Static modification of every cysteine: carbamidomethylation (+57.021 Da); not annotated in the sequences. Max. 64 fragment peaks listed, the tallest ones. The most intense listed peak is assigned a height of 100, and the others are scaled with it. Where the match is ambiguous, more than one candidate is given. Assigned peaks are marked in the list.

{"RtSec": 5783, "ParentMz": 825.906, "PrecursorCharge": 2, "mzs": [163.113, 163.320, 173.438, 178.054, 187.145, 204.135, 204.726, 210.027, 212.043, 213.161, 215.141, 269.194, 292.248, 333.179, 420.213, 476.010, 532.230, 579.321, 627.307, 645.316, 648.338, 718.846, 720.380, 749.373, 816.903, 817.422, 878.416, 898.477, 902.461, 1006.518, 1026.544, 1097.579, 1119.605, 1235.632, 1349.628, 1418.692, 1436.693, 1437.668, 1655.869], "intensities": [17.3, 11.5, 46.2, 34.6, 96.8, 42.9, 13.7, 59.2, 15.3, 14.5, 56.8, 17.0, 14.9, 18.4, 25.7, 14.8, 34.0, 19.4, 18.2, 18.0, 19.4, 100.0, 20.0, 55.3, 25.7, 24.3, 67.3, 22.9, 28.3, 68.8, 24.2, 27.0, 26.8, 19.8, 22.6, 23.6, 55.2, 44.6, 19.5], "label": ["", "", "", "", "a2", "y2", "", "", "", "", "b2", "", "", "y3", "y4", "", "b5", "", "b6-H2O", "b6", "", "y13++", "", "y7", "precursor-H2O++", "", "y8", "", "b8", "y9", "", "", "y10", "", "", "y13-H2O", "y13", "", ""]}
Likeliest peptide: TLSDDIKESLESEGK (high, 99%)
PTMs: none
Monoisotopic mass: 1649.7996 Da
Share of listed intensity explained: 59%
Bond coverage: 8 of 14
Organism: Homo sapiens
Residues the ladder does not order: T1-L2, S3-D5, S9-E11, G14-K15

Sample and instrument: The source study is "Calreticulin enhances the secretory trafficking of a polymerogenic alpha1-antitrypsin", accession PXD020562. The sample is from Homo sapiens. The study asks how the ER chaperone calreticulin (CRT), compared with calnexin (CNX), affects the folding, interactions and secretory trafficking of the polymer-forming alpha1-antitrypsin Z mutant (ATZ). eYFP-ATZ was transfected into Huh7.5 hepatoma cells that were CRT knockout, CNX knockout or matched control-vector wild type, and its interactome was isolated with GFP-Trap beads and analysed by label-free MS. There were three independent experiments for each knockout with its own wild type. The sample: strain: Huh7.5; material: hepatoma cells; treatment: transfected with eYFP-ATZ; extract: GFP-Trap pull-down of eYFP-ATZ. Digestion: trypsin. Method used for fragmentation: HCD.